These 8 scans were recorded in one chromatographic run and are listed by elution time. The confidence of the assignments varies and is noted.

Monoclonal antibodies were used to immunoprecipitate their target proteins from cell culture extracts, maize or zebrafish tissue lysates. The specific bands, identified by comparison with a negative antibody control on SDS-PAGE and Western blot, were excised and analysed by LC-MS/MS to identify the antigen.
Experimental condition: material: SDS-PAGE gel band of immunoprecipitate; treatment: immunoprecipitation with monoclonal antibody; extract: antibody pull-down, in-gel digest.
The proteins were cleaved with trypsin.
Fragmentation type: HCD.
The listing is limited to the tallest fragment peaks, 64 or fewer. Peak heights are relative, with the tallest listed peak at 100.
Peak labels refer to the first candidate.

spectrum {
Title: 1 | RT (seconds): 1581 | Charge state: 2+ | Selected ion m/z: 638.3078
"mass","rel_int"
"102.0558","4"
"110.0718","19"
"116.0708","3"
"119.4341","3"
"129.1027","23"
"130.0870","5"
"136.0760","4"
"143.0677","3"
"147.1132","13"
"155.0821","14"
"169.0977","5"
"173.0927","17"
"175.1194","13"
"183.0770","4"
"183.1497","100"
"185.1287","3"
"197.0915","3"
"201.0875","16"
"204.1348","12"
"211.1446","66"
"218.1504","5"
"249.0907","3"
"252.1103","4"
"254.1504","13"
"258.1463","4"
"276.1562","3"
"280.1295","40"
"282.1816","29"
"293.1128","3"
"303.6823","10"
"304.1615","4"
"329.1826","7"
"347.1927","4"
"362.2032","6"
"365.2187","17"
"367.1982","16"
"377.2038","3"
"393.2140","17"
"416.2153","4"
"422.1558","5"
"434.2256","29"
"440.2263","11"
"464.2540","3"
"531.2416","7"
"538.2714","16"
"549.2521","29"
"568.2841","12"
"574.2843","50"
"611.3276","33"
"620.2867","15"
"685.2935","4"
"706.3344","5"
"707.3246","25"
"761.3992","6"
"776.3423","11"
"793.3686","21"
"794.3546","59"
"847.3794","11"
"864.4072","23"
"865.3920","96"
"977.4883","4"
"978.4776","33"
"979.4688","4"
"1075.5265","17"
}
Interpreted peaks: y1 +K at 147.1132, y2 +E at 276.1562, y3 +T at 377.2038, y4 +G at 434.2256, y5 +N[Deamidated] at 549.2521, y6 +A at 620.2867, y7 +S at 707.3246, y8 +S at 794.3546, y9 +A at 865.3920, y10 +L at 978.4776, y11 +P at 1075.5265, y11 2+ at 538.2714, b2 +EA at 201.0875, y1-H2O at 129.1027, y1-NH3 at 130.0870, y2-H2O at 258.1463, y4-H2O at 416.2153, y5-H2O at 531.2416, y8-H2O at 776.3423, y9-H2O at 847.3794, b2-H2O at 183.0770, b3-H2O at 280.1295, b4-H2O at 393.2140, b5-H2O at 464.2540, a1 at 102.0558, a2 at 173.0927, int AP at 169.0977, int PL-CO at 183.1497, int LA at 185.1287, int PL at 211.1446, int APL at 282.1816
Peptide matches: {"EAPLASSAN[Deamidated]GTEK": "99%"}

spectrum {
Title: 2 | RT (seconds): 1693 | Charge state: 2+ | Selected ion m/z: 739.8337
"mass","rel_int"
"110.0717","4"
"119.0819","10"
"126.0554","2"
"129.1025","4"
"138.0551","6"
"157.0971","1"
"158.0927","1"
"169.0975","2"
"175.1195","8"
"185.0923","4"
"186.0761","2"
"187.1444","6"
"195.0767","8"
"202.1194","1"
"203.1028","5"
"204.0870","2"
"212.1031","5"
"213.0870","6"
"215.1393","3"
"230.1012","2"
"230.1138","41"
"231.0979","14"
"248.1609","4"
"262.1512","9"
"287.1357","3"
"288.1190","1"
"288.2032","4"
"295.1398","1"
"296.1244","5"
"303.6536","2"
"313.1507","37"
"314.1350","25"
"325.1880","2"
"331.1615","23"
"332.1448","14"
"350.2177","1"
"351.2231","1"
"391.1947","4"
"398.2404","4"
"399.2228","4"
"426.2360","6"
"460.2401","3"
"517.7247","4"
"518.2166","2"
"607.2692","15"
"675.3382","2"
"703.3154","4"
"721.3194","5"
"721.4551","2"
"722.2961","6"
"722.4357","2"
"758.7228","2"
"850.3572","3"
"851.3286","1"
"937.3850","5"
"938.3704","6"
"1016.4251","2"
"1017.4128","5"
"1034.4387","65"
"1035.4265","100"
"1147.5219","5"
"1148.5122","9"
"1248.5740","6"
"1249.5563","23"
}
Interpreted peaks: y1 +R at 175.1195, y2 +S at 262.1512, y3 +E at 391.1947, y5 +SE at 607.2692, y6 +N[Deamidated] at 722.2961, y8 +SE at 938.3704, y9 +P at 1035.4265, y9 2+ at 518.2166, y10 +L at 1148.5122, y11 +T at 1249.5563, b2 +TQ at 230.1138, b3 +T at 331.1615, y1-NH3 at 158.0927, y9-H2O at 1017.4128, b2-H2O at 212.1031, b2-NH3 at 213.0870, b3-H2O at 313.1507, b3-NH3 at 314.1350, b4-H2O at 426.2360, a2 at 202.1194, int PS-CO at 157.0971, int PS at 185.0923, int TL-CO at 187.1444, int TL at 215.1393, int TLPS at 399.2228
Peptide matches: {"TQTLPSEN[Deamidated]SEESR": "95%"}

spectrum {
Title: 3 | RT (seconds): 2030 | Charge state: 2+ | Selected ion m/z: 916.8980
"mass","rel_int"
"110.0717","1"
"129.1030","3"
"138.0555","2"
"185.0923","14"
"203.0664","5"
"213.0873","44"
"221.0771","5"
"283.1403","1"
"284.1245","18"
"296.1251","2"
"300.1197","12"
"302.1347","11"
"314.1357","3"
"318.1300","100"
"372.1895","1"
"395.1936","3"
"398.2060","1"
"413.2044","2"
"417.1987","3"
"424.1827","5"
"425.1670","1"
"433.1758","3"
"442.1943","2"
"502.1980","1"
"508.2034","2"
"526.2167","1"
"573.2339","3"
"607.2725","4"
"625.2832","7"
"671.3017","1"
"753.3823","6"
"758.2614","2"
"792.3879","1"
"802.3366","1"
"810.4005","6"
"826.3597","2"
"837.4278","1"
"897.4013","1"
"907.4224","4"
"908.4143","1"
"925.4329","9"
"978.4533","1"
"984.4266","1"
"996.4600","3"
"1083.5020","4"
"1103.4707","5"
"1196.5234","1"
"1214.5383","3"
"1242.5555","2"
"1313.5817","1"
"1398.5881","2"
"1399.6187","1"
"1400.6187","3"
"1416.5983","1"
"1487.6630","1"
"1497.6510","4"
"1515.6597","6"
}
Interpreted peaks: y2 +DS at 221.0771, y3 +P at 318.1300, y4 +V at 417.1987, y12 at 1242.5555, y13 +A at 1313.5817, y14 +S at 1400.6187, b2 +DS at 203.0664, b3 +V at 302.1347, b4 +M at 433.1758, b11 at 1103.4707, b14 +PDT at 1416.5983, b15 +V at 1515.6597, y3-H2O at 300.1197, b3-H2O at 284.1245, b5-H2O at 502.1980, b6-H2O at 573.2339, b14-H2O at 1398.5881, b15-H2O at 1497.6510, a15 at 1487.6630, int PD-CO at 185.0923, int PD at 213.0873, int PDT-H2O at 296.1251, int PDT at 314.1357, int AN[Deamidated]GK at 372.1895, int N[Deamidated]GKP at 398.2060, int PDTV at 413.2044, int PDPD at 425.1670, int PDPDT at 526.2167, int PDPDTV at 625.2832
Peptide matches: {"DSVMSAN[Deamidated]GKPDPDTVPDS": "95%"}

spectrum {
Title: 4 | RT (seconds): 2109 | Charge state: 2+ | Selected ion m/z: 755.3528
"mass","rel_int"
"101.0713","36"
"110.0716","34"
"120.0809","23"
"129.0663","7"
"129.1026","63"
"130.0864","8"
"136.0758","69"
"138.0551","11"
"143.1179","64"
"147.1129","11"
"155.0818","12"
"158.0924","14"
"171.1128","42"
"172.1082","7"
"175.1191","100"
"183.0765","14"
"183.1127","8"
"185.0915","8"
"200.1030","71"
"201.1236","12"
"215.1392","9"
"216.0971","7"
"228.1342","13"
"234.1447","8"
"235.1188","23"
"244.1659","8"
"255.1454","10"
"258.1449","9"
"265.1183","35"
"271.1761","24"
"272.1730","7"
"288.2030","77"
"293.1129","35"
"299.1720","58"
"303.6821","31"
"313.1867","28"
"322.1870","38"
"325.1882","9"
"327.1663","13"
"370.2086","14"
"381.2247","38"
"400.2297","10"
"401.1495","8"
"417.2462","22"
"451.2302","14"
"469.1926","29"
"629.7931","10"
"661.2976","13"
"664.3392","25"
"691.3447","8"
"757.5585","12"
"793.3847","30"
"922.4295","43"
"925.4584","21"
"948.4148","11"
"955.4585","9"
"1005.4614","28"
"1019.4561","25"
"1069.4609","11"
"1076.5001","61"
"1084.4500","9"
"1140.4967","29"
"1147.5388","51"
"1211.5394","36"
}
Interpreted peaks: y1 +R at 175.1191, y2 +F at 322.1870, y3 +E at 451.2302, y5 +NV at 664.3392, y6 +E at 793.3847, y7 +E at 922.4295, y8 +M[Oxidation] at 1069.4609, y9 +A at 1140.4967, y10 +A at 1211.5394, b2 +AV at 171.1128, b3 +Q at 299.1720, b4 +A at 370.2086, y1-NH3 at 158.0924, y8-CH4SO at 1005.4614, y9-CH4SO at 1076.5001, y10-CH4SO at 1147.5388, y11-H2O 2+ at 661.2976, a2 at 143.1179, a3 at 271.1761, Imm-Q at 101.0713, Imm-F at 120.0809
Peptide matches: {"AVQAAM[Oxidation]EENVEFR": "99%"}

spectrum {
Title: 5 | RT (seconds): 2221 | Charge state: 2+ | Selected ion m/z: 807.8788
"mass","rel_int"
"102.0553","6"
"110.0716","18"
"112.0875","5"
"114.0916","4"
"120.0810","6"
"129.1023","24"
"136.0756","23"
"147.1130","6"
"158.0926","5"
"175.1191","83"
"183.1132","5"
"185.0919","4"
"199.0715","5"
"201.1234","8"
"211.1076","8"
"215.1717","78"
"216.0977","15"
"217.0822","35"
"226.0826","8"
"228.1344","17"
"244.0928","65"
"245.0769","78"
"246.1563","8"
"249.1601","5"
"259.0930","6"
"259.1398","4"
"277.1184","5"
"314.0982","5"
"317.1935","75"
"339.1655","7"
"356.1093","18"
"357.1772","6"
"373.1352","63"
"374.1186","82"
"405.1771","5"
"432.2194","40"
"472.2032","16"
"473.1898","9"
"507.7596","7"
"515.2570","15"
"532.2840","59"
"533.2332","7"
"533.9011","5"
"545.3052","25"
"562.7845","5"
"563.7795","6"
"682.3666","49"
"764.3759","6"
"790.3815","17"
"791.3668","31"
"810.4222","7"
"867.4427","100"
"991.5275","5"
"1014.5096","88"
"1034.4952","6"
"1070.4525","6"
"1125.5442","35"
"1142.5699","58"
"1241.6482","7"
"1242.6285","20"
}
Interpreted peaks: y1 +R at 175.1191, y2 +A at 246.1563, y3 +A at 317.1935, y4 +D at 432.2194, y5 +L at 545.3052, y6 +H at 682.3666, y7 +Q at 810.4222, y8 +G at 867.4427, y9 +F at 1014.5096, y9 2+ at 507.7596, y10 +Q at 1142.5699, y11 +V at 1241.6482, b2 +N[Deamidated]E at 245.0769, b3 +E at 374.1186, b4 +V at 473.1898, b9 at 1070.4525, y1-NH3 at 158.0926, y10-NH3 at 1125.5442, y10-H2O 2+ at 562.7845, b3-H2O at 356.1093, a2 at 217.0822, int VQ at 228.1344, int EE at 259.0930, int EVQ-H2O at 339.1655, int EVQ at 357.1772, Imm-E at 102.0553, Imm-H at 110.0716, Imm-R-NH3 at 112.0875, Imm-F at 120.0810
Peptide matches: {"N[Deamidated]EEVQFGQHLDAAR": "80%"}

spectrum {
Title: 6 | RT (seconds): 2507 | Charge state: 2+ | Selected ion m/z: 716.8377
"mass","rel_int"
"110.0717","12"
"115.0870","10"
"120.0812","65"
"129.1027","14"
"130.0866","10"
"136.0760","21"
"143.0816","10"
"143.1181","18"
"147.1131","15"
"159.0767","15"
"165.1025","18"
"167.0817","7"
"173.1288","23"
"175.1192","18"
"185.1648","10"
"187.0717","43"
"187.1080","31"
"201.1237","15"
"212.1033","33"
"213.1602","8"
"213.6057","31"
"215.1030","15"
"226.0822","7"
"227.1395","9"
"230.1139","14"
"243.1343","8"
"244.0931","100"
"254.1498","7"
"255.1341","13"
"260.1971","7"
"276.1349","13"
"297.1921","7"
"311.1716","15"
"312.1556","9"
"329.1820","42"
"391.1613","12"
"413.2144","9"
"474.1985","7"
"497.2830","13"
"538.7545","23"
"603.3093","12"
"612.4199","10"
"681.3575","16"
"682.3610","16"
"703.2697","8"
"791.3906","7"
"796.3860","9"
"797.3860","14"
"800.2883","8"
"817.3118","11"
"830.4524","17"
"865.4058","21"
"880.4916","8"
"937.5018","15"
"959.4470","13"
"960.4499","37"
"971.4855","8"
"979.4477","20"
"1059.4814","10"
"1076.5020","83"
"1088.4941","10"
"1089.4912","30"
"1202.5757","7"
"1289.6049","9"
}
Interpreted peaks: y1 +K at 147.1131, y2 +I at 260.1971, y5 +NNN[Deamidated] at 603.3093, y7 +FD at 865.4058, y8 +N at 979.4477, y9 +P at 1076.5020, y9 2+ at 538.7545, b2 +GE at 187.0717, b3 +G at 244.0931, y1-H2O at 129.1027, y1-NH3 at 130.0866, y9-NH3 at 1059.4814, b3-H2O at 226.0822, a2 at 159.0767, int PNFD at 474.1985, Imm-F at 120.0812
Peptide matches: {"GEGLPNFDNNN[Deamidated]IK": "35%", "GEGLPNFDN[Deamidated]NNIK": "30%", "GEGLPNFDNN[Deamidated]NIK": "30%"}
The doubt is over which residue is modified.

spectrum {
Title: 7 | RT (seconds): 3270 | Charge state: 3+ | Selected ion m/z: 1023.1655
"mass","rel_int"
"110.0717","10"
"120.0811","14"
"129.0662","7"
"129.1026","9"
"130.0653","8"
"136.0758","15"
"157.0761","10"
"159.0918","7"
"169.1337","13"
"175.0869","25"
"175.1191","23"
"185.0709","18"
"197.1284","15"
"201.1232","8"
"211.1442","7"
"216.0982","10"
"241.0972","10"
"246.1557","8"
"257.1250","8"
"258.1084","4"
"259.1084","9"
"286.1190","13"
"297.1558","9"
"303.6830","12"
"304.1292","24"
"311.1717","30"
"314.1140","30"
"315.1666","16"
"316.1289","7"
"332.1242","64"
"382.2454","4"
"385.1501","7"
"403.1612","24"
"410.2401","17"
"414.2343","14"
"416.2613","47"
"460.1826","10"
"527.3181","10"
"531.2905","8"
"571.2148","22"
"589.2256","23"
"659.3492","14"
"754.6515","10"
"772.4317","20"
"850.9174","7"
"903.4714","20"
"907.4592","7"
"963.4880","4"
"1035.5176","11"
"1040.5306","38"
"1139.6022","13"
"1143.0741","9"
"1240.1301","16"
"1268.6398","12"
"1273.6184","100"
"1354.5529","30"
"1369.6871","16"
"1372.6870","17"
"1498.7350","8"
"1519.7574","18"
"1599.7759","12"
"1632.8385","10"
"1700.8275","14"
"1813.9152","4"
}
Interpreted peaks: y1 +R at 175.1191, y2 +A at 246.1557, y4 +GI at 416.2613, y5 +D at 531.2905, y6 +Q at 659.3492, y7 +L at 772.4317, y8 +M at 903.4714, y9 +H at 1040.5306, y10 +V at 1139.6022, y11 +E at 1268.6398, y12 +T at 1369.6871, y13 +E at 1498.7350, y14 +T at 1599.7759, y15 +T at 1700.8275, y15 2+ at 850.9174, y16 +L at 1813.9152, y16 2+ at 907.4592, y19 2+ +GAQ at 1035.5176, y23 2+ at 1240.1301, b2 +W[Oxidation]E at 332.1242, b3 +A at 403.1612, b4 +G at 460.1826, b5 +E at 589.2256, b2-H2O at 314.1140, b3-H2O at 385.1501, b5-H2O at 571.2148, a1 at 175.0869, a2 at 304.1292, int AG at 129.0662, int PV-CO at 169.1337, int PV at 197.1284, int GAQ at 257.1250, int EAG at 258.1084, int PVN at 311.1717, int PVNV at 410.2401, int AQLT at 414.2343, Imm-H at 110.0717, Imm-W at 159.0918
Peptide matches: {"W[Oxidation]EAGEPVNVGAQLTTETEVHMLQDGIAR": "70%"}

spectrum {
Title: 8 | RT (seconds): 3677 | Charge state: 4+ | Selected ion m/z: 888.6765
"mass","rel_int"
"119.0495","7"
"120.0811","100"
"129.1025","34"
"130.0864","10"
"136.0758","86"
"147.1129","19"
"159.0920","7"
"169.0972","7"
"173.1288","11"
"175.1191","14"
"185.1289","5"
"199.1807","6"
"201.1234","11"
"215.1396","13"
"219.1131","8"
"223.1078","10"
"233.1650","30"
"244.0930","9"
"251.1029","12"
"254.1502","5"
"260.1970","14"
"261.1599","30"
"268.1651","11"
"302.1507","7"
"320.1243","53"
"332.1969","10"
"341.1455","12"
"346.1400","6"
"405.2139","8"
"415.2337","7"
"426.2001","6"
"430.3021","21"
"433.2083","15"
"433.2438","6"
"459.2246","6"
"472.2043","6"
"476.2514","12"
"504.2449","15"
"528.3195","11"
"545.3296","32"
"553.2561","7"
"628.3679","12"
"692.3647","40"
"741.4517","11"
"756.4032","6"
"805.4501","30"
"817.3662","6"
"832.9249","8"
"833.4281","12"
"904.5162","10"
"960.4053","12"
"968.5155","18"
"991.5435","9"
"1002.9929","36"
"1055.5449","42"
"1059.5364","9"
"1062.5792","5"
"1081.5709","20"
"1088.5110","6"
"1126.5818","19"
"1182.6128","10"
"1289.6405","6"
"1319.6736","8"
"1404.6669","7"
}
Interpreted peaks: y1 +K at 147.1129, y2 +I at 260.1970, y4 +GI at 430.3021, y5 +N[Deamidated] at 545.3296, y6 +M[Oxidation] at 692.3647, y7 +I at 805.4501, y8 +Y at 968.5155, y9 +S at 1055.5449, y10 +A at 1126.5818, y11 +Y at 1289.6405, y12 +D at 1404.6669, b3 +GDF at 320.1243, b4 +L at 433.2083, b5 +A at 504.2449, y1-H2O at 129.1025, y1-NH3 at 130.0864, y6-CH4SO at 628.3679, y7-CH4SO at 741.4517, y8-CH4SO at 904.5162, y8-NH3 2+ at 476.2514, y9-CH4SO at 991.5435, y10-CH4SO at 1062.5792, a4 at 405.2139, int PA at 169.0972, int SL-CO at 173.1288, int LA at 185.1289, int SL at 201.1234, int AF at 219.1131, int SY-CO at 223.1078, int FL-CO at 233.1650, int EN at 244.0930, int SY at 251.1029, int FL at 261.1599, int FLA at 332.1969, int LEND at 472.2043, Imm-F at 120.0811, Imm-Y at 136.0758
Peptide matches: {"GDFLASLENDIKPAFGTNQEDYASYIM[Oxidation]N[Deamidated]GIIK": "90%"}